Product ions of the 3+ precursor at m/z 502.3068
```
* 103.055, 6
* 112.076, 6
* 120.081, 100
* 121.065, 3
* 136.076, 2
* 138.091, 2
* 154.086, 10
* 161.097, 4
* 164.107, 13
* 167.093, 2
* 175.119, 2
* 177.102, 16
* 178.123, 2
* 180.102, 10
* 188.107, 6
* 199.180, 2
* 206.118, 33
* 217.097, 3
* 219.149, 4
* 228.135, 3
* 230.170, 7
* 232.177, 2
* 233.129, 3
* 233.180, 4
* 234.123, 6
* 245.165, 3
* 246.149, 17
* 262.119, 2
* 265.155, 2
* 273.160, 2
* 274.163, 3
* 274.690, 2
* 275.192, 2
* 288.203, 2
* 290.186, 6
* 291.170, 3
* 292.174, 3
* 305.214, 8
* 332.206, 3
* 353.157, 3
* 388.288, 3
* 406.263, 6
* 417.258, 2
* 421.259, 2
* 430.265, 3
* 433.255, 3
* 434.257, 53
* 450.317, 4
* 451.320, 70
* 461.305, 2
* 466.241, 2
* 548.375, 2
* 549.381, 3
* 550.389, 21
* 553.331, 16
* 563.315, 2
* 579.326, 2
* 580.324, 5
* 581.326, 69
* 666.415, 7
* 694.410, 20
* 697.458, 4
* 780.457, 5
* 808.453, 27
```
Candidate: (tmtpro)-EFINFVK(tmtpro) - 99%
Elemental formula: C60[13C]14H115N11[15N]4O17; Theoretical neutral mass: 1503.8946 Da; Precursor error: +2.6 ppm; Explained intensity: 65%; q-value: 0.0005; Order not shown by the fragments: none
Peak identities: 120.081 is F immonium, 451.320 is y1, 581.326 is b2, 434.257 is b1, 808.453 is b4, 550.389 is y2, 694.410 is b3, 553.331 is a2, 305.214 is cleaved tag, 666.415 is a3, 234.123 is internal NF-CO, 406.263 is a1, 780.457 is a4, 697.458 is y3, 228.135 is internal IN, 563.315 is b2-H2O, 262.119 is internal NF

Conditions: This sample is of Homo sapiens origin. Conditions of this sample: strain: HEK293; material: cells; fraction: 18. Digestion: trypsin. The instrument in this experiment was Q Exactive; ions were fragmented by HCD.